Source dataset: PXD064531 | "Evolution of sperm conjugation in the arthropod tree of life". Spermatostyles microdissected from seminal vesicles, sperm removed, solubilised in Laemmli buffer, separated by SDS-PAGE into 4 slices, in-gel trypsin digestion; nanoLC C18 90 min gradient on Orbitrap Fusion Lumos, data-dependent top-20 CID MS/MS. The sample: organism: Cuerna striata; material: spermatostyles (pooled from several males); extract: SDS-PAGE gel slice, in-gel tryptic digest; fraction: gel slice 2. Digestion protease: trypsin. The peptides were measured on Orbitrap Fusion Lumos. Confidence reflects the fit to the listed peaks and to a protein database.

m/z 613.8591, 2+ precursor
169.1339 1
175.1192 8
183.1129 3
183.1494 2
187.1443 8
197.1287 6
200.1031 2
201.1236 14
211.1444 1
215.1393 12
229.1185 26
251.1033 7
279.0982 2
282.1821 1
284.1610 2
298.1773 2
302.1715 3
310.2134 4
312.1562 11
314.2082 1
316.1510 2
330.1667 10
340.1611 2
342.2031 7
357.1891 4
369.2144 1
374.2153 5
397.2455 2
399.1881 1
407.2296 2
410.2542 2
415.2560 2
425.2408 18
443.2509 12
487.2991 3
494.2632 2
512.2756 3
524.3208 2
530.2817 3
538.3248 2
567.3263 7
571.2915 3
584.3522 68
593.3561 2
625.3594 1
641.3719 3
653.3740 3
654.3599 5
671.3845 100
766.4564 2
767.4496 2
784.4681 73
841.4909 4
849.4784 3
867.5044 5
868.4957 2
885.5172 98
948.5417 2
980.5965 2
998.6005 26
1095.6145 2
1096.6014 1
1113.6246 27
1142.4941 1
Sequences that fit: {"IDITLSPIAQR": "very strong"}
Molecular formula: C54H95N15O17
Error: +0.5 ppm
Explained intensity: 92%
Backbone bonds with an ion: 9 of 10
Precursor neutral mass: 1225.704 Da
Order not shown by the fragments: A9-Q10
Peak labels: 175.1192 y1, 183.1494 internal PI-CO, 187.1443 internal IT-CO, 197.1287 internal IT-H2O, 200.1031 internal AQ, 201.1236 a2, 211.1444 internal PI, 215.1393 internal IT, 229.1185 b2, 282.1821 internal PIA, 284.1610 internal TLS-H2O, 298.1773 internal LSP, 302.1715 internal TLS, 312.1562 internal DIT-H2O, 314.2082 a3, 330.1667 internal DIT, 342.2031 b3, 357.1891 y3-NH3, 369.2144 internal SPIA, 374.2153 y3, 415.2560 a4, 425.2408 b4-H2O, 443.2509 b4, 487.2991 y4, 538.3248 b5-H2O, 567.3263 y5-NH3, 584.3522 y5, 625.3594 b6-H2O, 653.3740 y6-H2O, 654.3599 y6-NH3, 671.3845 y6, 766.4564 y7-H2O, 767.4496 y7-NH3, 784.4681 y7, 867.5044 y8-H2O, 868.4957 y8-NH3, 885.5172 y8, 980.5965 y9-H2O, 998.6005 y9, 1095.6145 y10-H2O, 1096.6014 y10-NH3, 1113.6246 y10